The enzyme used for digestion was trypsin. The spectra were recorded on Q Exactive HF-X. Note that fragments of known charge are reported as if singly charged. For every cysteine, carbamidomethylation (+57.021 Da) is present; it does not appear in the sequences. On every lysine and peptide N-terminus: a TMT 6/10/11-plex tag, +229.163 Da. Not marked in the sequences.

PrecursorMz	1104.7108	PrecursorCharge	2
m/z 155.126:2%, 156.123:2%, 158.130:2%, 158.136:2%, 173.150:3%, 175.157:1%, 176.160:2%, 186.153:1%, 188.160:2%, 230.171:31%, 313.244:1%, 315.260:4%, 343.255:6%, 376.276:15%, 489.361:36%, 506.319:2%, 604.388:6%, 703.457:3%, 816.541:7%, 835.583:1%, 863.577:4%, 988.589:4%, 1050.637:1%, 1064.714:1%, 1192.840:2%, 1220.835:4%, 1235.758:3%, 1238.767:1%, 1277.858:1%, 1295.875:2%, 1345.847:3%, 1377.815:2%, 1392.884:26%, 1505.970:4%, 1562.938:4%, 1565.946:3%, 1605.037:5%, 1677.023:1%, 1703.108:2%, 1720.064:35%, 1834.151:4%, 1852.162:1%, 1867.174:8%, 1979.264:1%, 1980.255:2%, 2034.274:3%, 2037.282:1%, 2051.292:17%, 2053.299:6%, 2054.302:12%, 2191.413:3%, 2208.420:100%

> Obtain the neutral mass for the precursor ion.
2207.407 Da, which is the difference m/z − 1.00728 multiplied by 2.

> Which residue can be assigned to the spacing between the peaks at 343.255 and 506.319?
The residue mass of tyrosine (Y) is 163.063, which matches the gap of 163.064.

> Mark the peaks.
{"p": 2208.420, "y2": 489.361, "b9": 1720.064, "cleaved tag": 230.171, "b6": 1392.884, "y1": 376.276, "y5": 816.541, "b1": 343.255, "y3": 604.388, "b8": 1605.037, "b7": 1505.970, "a1": 315.260, "b3": 863.577, "b4": 1220.835, "y7": 988.589, "y8": 1345.847, "y4": 703.457, "b2": 506.319, "a4": 1192.840, "y9": 1703.108, "b5": 1277.858, "a3": 835.583}

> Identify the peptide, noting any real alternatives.
IYKKGDIVDIK, almost certain

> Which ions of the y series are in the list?
y1, y2, y3, y4, y5, y7, y8 and y9.

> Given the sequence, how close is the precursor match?
Theoretical m/z 1104.7105; mass error +0.3 ppm.

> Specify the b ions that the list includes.
b1, b2, b3, b4, b5, b6, b7, b8 and b9.